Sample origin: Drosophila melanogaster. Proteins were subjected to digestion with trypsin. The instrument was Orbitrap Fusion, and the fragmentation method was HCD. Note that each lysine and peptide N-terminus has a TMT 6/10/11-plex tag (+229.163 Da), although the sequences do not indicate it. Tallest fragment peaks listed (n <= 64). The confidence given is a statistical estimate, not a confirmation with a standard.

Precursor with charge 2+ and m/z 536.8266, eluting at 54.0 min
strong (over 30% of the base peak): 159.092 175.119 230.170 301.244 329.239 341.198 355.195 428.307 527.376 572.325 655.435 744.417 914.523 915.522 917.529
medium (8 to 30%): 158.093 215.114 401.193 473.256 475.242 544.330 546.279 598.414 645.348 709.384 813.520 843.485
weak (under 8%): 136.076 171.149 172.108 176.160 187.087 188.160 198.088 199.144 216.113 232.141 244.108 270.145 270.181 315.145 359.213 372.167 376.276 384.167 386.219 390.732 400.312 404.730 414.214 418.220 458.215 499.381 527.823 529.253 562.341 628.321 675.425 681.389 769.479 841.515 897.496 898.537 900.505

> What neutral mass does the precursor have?
(m/z − 1.00728) × 2 = 1071.639 Da.

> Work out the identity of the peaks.
175.12 y1, 232.14 y2, 418.22 y3, 475.24 y4, 546.28 y5, 645.35 y6, 744.42 y7, 329.24 b1, 428.31 b2, 527.38 b3, 598.41 b4, 655.44 b5, 841.52 b6, 898.54 b7, 158.09 y1-NH3, 215.11 y2-NH3, 401.19 y3-NH3, 458.22 y4-NH3, 529.25 y5-NH3, 628.32 y6-NH3, 301.24 a1, 400.31 a2, 499.38 a3, 813.52 a6, 527.82 parent-H2O 2+, 171.15 int VV-CO, 199.14 int VV, 216.11 int GW-CO, 244.11 int GW, 270.18 int VVA, 315.15 int AGW, 372.17 int AGWG, 414.21 int VAGW, 159.09 imm. W, 230.17 intact tag

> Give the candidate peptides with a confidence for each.
VVVAGWGR
Match probability: 99%

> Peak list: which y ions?
y1, y2, y3, y4, y5, y6 and y7.

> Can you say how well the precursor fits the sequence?
A theoretical m/z of 536.8269 puts the error at -0.5 ppm.

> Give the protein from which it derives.
Melanization protease 1 (MP1, A0A126GUP6), residues 285 to 292.

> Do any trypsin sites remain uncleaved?
There are none.